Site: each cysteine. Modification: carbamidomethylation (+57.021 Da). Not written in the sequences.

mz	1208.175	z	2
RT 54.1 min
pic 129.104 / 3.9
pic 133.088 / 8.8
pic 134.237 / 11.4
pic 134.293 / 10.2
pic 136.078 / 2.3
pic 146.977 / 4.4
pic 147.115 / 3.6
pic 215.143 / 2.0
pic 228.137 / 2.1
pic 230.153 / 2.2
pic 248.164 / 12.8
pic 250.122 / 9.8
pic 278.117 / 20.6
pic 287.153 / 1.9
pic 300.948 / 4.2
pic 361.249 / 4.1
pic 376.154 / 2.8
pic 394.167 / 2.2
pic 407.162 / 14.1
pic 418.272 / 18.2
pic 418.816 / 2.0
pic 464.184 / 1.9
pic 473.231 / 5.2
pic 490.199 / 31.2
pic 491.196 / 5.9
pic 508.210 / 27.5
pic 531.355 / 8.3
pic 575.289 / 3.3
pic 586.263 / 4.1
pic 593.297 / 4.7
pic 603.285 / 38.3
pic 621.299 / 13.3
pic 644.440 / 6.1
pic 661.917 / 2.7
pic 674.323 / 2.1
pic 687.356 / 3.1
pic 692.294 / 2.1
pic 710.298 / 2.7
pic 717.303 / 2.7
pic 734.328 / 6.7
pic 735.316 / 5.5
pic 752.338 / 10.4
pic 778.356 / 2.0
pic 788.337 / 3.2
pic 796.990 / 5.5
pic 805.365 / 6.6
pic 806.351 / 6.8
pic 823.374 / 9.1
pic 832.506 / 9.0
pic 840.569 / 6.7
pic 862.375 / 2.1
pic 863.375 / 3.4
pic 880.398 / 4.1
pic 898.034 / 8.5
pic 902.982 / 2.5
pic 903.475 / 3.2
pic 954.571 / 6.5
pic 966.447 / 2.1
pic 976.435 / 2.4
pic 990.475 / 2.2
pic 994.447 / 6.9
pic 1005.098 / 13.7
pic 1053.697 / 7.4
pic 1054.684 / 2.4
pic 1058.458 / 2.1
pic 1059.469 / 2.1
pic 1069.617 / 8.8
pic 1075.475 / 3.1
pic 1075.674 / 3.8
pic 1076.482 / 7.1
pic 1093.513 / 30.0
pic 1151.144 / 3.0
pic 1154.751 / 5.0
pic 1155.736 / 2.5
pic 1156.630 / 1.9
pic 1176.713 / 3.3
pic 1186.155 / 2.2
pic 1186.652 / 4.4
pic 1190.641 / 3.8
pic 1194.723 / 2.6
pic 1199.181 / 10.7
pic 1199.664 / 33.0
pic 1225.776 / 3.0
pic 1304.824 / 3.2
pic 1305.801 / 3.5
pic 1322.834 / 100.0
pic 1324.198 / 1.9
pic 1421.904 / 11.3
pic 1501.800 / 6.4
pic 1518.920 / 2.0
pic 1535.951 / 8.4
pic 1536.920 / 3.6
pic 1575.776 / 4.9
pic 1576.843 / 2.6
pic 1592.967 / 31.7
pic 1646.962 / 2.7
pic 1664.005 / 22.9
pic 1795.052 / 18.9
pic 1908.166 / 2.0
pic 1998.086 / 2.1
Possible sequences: {"NYETIMAGNVPATGRPVLLGITK": 0.99}
Share of listed intensity explained: 82%; Bond coverage: 20 of 22; Order taken from the database: G14-R15, P16-V17
Fragment matches:
1322.834: y13
603.285: b5-18
1199.664: precursor-17(2+)
1592.967: y16
490.199: b4-18
1093.513: b10
508.210: b4
1664.005: y17
278.117: b2
1795.052: y18
418.272: y4
407.162: b3
1005.098: y20(2+)
621.299: b5
248.164: y2
1421.904: y14
1199.181: precursor-18(2+)
752.338: b6
250.122: a2
823.374: b7
832.506: y17(2+)
1069.617: y21(2+)
898.034: y18(2+)
1535.951: y15
531.355: y5
1053.697: y10
1076.482: b10-17
994.447: b9
806.351: b7-17
840.569: y8
734.328: b6-18
805.365: b7-18
954.571: y19(2+)
644.440: y6
796.990: y16(2+)
735.316: b6-17
1154.751: y11
1575.776: b15
593.297: a5
361.249: y3
880.398: b8
129.104: y1-18
147.115: y1
1305.801: y13-17
863.375: b8-17
1304.824: y13-18
1225.776: y12
1151.144: y22(2+)
376.154: YET-18 internal
661.917: y13(2+)
1646.962: y17-17
976.435: b9-18
136.078: Imm-Y
230.153: y2-18
394.167: YET internal
1998.086: b19
966.447: a9
215.143: TI internal
1518.920: y15-17

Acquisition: Sample details: material: bacterial cells; medium: meat simulation medium; time: exponential growth phase. Digestion: trypsin. MS2 spectra: HCD, acquired on Q Exactive HF-X.